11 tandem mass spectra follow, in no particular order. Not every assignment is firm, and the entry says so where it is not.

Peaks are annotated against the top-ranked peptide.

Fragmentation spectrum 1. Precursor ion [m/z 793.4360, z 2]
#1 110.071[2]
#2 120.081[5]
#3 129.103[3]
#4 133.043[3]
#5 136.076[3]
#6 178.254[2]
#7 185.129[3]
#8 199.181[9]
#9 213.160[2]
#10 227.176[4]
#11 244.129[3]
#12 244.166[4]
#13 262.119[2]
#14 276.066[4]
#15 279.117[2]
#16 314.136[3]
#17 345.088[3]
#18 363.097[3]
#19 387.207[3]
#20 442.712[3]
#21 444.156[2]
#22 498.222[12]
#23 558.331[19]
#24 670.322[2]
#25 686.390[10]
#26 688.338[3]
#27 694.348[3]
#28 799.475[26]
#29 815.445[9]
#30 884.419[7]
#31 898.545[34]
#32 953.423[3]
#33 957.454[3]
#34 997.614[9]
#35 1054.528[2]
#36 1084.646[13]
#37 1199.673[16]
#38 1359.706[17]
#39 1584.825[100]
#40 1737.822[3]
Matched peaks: 133.043: imm C(cam) | 136.076: imm Y | 185.129: y1 | 199.181: a2 | 213.160: int. VL | 227.176: b2 | 276.066: int. C[Carbamidomethyl]D | 345.088: int. C[Carbamidomethyl]DS-H2O | 363.097: int. C[Carbamidomethyl]DS | 387.207: b3 | 558.331: y4 | 670.322: b6-H2O | 686.390: y5 | 688.338: b6 | 799.475: y6 | 898.545: y7 | 997.614: y8 | 1084.646: y9 | 1199.673: y10 | 1359.706: y11
Suggested sequence: LLC[Carbamidomethyl]DSVVLQPYLR[Label:13C(6)15N(4)]
Estimated probability: 99%
Species: Homo sapiens; Measured neutral mass: 1584.857 Da

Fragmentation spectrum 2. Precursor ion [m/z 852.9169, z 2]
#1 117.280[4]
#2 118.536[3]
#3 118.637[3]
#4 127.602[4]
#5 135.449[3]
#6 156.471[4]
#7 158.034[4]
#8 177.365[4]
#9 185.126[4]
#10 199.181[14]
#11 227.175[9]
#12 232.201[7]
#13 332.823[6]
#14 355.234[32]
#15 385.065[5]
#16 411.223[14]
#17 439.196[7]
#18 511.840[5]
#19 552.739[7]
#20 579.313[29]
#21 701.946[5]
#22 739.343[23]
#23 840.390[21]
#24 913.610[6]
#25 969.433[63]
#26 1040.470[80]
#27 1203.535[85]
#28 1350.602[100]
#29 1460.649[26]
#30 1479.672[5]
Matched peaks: 185.126: y1 | 199.181: a2 | 227.175: b2 | 355.234: b3 | 411.223: y3 | 439.196: int. QFY | 579.313: y5 | 739.343: y6 | 840.390: y7 | 969.433: y8 | 1040.470: y9 | 1203.535: y10 | 1350.602: y11 | 1460.649: y12-H2O
Suggested sequence: LLQFYAETC[Carbamidomethyl]PAPER[Label:13C(6)15N(4)]
Estimated probability: 99%
Species: Homo sapiens; Measured neutral mass: 1703.819 Da

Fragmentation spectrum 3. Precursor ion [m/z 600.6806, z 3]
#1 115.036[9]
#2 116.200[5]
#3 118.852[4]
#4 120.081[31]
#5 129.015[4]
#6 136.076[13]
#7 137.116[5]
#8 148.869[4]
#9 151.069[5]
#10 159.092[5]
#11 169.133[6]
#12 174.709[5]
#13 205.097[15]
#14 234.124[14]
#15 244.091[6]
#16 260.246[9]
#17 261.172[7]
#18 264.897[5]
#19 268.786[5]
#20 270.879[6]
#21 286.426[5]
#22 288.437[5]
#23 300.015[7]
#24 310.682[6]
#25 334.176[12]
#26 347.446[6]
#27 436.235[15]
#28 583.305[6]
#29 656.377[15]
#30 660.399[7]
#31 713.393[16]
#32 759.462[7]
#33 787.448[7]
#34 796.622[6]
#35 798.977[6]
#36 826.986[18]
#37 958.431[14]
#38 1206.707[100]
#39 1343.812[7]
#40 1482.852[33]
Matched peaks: 120.081: imm F | 136.076: imm Y | 137.116: y1-H2O | 205.097: b2 | 334.176: int. GLY | 660.399: y12^2 | 713.393: y7 | 826.986: y15^2 | 1206.707: y11 | 1482.852: y13
Suggested sequence: FGLYLPLFK[Label:13C(6)15N(2)]PSVSTSK[Label:13C(6)15N(2)]
Estimated probability: 90%
Species: Homo sapiens; Measured neutral mass: 1799.020 Da

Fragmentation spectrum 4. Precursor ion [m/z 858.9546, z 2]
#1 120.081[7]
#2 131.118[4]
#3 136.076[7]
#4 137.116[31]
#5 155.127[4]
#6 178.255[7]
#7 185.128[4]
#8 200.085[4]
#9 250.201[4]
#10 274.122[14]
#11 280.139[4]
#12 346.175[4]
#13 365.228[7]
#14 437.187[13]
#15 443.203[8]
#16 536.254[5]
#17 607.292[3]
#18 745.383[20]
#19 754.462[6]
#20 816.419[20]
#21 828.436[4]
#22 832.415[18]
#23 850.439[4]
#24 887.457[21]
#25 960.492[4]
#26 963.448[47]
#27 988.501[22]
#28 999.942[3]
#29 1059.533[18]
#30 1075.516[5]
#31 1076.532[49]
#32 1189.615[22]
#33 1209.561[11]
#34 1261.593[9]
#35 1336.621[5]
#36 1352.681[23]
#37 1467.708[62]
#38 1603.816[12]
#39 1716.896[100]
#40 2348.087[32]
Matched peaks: 120.081: imm F | 136.076: imm Y | 185.128: y1 | 250.201: b2 | 365.228: b3 | 754.462: b6 | 832.415: y6 | 850.439: parent-NH3^2 | 963.448: y7 | 1076.532: y8 | 1189.615: y9 | 1352.681: y10 | 1467.708: y11 | 1603.816: y12 | 1716.896: parent
Suggested sequence: IK[Label:13C(6)15N(2)]DYLLMEEEFIR[Label:13C(6)15N(4)]
Estimated probability: 99%
Species: Homo sapiens; Measured neutral mass: 1715.895 Da

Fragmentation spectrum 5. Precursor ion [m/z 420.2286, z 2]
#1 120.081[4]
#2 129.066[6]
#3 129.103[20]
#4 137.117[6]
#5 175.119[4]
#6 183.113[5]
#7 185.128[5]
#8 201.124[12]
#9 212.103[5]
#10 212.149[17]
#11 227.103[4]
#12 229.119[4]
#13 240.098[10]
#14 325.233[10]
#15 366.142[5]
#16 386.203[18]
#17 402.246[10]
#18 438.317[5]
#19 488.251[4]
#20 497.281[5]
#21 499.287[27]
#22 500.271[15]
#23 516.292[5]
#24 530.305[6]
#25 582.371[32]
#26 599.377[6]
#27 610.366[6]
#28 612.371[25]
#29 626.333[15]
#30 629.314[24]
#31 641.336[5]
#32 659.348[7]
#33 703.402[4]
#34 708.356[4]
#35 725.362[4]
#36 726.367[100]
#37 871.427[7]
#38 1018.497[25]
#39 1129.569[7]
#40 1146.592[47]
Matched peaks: 185.128: y1 | 500.271: y4 | 629.314: y5 | 708.356: y6-H2O | 726.367: y6
Suggested sequence: LPESVER[Label:13C(6)15N(4)]
Estimated probability: 99%
Species: Homo sapiens; Measured neutral mass: 838.443 Da

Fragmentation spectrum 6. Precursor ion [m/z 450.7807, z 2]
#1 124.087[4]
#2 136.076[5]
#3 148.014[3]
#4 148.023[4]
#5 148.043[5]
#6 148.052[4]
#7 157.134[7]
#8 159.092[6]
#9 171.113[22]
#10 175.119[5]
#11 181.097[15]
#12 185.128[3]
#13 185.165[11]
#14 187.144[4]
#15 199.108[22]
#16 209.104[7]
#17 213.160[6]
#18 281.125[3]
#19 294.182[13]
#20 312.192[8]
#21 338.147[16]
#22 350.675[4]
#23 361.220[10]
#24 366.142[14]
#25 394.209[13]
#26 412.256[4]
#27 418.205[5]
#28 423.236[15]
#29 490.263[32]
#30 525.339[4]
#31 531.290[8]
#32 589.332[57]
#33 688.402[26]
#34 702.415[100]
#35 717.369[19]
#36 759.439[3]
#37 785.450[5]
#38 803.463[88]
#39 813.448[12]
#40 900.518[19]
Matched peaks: 136.076: imm Y | 185.128: y1 | 185.165: a2 | 213.160: b2 | 412.256: y3 | 525.339: y4 | 688.402: y5
Suggested sequence: LVYILNR[Label:13C(6)15N(4)]
Estimated probability: 65%
Measured neutral mass: 899.547 Da

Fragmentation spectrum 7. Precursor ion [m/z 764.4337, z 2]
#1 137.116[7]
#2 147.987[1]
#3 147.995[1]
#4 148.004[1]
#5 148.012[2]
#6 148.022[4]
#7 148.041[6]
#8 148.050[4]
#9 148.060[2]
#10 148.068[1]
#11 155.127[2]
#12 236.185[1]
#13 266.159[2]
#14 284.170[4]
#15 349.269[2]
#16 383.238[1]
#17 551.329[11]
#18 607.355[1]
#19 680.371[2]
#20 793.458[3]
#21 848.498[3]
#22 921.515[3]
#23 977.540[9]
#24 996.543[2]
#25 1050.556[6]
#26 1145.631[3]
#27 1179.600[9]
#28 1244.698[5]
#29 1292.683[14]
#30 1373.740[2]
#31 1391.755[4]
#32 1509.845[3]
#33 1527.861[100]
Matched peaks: 137.116: y1-H2O | 155.127: y1 | 236.185: b2 | 266.159: y2-H2O | 284.170: y2 | 349.269: b3 | 383.238: y3 | 551.329: y5 | 607.355: b5 | 680.371: y6 | 793.458: y7 | 848.498: b7 | 921.515: y8 | 977.540: b8 | 1050.556: y9 | 1145.631: b10 | 1179.600: y10 | 1244.698: b11 | 1292.683: y11 | 1373.740: b12 | 1391.755: y12 | 1527.861: parent
Suggested sequence: K[Label:13C(6)15N(2)]VIEEQLEPAVEK[Label:13C(6)15N(2)]
Estimated probability: 99%
Species: Homo sapiens; Measured neutral mass: 1526.853 Da

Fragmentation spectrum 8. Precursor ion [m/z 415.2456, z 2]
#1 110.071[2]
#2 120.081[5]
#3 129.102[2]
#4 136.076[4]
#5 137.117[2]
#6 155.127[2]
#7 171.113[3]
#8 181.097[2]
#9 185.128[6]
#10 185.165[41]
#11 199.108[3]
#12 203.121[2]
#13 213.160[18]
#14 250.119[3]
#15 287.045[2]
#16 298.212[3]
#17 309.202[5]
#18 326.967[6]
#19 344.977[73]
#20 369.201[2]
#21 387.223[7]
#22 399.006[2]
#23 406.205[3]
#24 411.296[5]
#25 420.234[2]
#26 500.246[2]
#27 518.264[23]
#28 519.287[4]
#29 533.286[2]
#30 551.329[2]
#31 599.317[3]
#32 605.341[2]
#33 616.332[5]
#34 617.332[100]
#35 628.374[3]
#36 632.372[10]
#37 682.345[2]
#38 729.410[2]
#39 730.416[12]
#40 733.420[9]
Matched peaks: 185.128: y1 | 185.165: a2 | 213.160: b2 | 387.223: y3 | 518.264: y4 | 599.317: y5-H2O | 617.332: y5 | 730.416: y6
Suggested sequence: VIVMTTR[Label:13C(6)15N(4)]
Estimated probability: 99%
Measured neutral mass: 828.477 Da

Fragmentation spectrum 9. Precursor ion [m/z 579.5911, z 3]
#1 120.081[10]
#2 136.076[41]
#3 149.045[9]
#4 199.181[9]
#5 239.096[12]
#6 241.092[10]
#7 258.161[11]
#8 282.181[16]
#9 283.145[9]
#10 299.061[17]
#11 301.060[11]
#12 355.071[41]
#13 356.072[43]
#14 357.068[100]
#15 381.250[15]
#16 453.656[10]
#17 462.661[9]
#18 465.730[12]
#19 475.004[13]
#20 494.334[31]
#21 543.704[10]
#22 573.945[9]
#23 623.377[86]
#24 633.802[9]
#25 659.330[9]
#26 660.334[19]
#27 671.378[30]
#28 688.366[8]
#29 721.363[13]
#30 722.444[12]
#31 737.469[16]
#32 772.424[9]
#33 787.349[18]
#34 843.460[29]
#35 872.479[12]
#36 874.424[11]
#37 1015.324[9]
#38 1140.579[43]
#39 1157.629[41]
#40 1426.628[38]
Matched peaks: 120.081: imm F | 136.076: imm Y | 282.181: y2 | 283.145: a2 | 381.250: y3 | 494.334: y4 | 623.377: y5 | 633.802: y10^2 | 722.444: y6 | 787.349: y12^2 | 1015.324: b7 | 1426.628: y11
Suggested sequence: YFC[Carbamidomethyl]HC[Carbamidomethyl]C[Carbamidomethyl]SVEIVPR[Label:13C(6)15N(4)]
Estimated probability: 99%
Species: Homo sapiens; Measured neutral mass: 1735.751 Da

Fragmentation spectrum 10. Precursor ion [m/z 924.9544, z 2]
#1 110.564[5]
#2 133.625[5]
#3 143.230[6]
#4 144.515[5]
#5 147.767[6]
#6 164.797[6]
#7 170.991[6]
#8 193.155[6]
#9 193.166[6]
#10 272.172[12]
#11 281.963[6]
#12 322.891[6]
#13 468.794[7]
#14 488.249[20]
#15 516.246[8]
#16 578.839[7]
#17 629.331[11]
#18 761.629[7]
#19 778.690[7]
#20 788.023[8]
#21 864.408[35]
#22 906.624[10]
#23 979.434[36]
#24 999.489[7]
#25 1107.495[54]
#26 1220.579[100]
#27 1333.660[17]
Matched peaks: 488.249: a4 | 516.246: b4 | 629.331: b5 | 864.408: y8 | 979.434: y9 | 1107.495: y10 | 1220.579: y11 | 1333.660: y12
Suggested sequence: LTDWILQDGSADTFTR[Label:13C(6)15N(4)]
Estimated probability: 90%
Species: Homo sapiens; Measured neutral mass: 1847.894 Da

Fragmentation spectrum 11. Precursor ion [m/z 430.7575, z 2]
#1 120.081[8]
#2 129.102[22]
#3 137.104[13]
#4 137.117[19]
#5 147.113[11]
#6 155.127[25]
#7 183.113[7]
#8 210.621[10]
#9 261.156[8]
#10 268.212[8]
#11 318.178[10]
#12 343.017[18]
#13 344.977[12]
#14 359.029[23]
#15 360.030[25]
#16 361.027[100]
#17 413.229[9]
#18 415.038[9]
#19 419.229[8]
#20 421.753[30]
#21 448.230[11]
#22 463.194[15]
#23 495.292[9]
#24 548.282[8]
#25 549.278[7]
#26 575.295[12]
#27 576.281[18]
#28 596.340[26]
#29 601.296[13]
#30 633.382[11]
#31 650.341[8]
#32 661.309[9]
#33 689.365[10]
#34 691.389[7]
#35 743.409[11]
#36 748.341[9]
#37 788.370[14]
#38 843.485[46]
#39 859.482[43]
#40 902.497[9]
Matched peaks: 137.117: y1-H2O | 155.127: y1 | 268.212: y2 | 421.753: parent-H2O^2 | 463.194: b4-NH3 | 575.295: b5-H2O | 576.281: b5-NH3 | 633.382: y5 | 689.365: b6-NH3
Suggested sequence: QVDHLIK[Label:13C(6)15N(2)]
Estimated probability: 98%
Species: Homo sapiens; Measured neutral mass: 859.500 Da

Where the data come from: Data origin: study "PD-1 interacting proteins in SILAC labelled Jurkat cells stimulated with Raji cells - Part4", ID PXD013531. The sample was prepared from Homo sapiens. The peptides come from proteins digested with trypsin. Instrument used: Orbitrap Fusion Lumos. Processing: isotope clusters collapsed and converted to charge 1; other peaks left as measured.